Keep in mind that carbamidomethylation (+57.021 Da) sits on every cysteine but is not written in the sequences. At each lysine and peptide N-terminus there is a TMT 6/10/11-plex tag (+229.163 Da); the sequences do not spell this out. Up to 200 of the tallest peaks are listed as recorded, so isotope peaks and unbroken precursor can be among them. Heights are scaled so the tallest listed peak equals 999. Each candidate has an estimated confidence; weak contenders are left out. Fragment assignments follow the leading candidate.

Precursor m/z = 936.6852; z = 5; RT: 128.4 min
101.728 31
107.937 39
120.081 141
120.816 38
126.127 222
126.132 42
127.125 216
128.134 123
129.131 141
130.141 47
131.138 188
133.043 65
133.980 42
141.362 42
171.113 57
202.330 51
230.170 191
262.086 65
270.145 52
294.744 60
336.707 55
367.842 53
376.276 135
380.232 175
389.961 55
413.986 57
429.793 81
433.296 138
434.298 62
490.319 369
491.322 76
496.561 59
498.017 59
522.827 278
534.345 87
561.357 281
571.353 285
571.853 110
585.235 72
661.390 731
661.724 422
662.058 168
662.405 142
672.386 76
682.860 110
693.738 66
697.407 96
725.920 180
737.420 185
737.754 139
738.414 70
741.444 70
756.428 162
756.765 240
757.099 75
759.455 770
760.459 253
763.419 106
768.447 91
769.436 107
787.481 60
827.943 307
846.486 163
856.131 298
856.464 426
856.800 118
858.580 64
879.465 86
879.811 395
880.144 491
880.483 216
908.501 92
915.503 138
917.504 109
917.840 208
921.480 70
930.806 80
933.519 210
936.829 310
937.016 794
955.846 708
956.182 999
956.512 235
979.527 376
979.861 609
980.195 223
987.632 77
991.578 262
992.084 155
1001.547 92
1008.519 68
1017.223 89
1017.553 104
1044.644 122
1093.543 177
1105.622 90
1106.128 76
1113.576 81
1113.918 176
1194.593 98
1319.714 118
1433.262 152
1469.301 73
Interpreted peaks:
376.276 → y1 +K
433.296 → y2 +G
490.319 → y3 +G
561.357 → y4 +A
662.405 → y5 +T
759.455 → y6 +P
380.232 → y6++
846.486 → y7 +S
933.519 → y8 +S
1093.543 → y9 +C
1194.593 → y10 +T
987.632 → b5
1044.644 → b6 +G
522.827 → b6++
571.353 → b7++ +P
725.920 → b10++ +PPD
769.436 → b11++ +S
991.578 → b13++ +SK
661.390 → b13+++
693.738 → b14+++ +P
1105.622 → b15++ +M
737.420 → b15+++
756.428 → b16+++ +G
856.131 → b19+++ +PSD
879.811 → b20+++ +A
917.504 → b21+++ +I
1433.262 → b22++ +D
955.846 → b22+++
979.527 → b23+++ +A
1017.223 → b24+++ +L
1113.576 → b27+++ +SSD
741.444 → y6-H2O
915.503 → y8-H2O
171.113 → int GI
262.086 → int TC
270.145 → int PTA
585.235 → int PMGPSD
120.081 → immonium F
133.043 → immonium C(cam)
230.170 → intact tag
126.127 → reporter
126.132 → reporter
127.125 → reporter
128.134 → reporter
129.131 → reporter
130.141 → reporter
131.138 → reporter
434.298 → y2 iso1
491.322 → y3 iso1
571.853 → b7++ iso1
661.724 → b13+++ iso1
662.058 → b13+++ iso2
737.754 → b15+++ iso1
756.765 → b16+++ iso1
757.099 → b16+++ iso2
760.459 → y6 iso1
856.464 → b19+++ iso1
856.800 → b19+++ iso2
880.144 → b20+++ iso1
880.483 → b20+++ iso2
917.840 → b21+++ iso1
956.182 → b22+++ iso1
956.512 → b22+++ iso2
979.861 → b23+++ iso1
980.195 → b23+++ iso2
992.084 → b13++ iso1
1017.553 → b24+++ iso1
1106.128 → b15++ iso1
1113.918 → b27+++ iso1
Putative peptide: KEGITGPPPDSSKPMGPSDAIDALSSDFTCSSPTAGGK (prob. 99%)
Molecular formula: C190[13C]16H332N46[15N]4O68S2 | Error: -0.5 ppm | Matched intensity: 81% | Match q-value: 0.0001 | Species: Felis catus | Observed mass: 4678.390 Da

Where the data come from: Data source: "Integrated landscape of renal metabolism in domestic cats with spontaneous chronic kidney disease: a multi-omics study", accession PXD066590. Sample from Felis catus. Sample conditions: material: kidney medulla. Cleavage enzyme: trypsin. The experiment used Orbitrap Fusion Lumos as its mass spectrometer.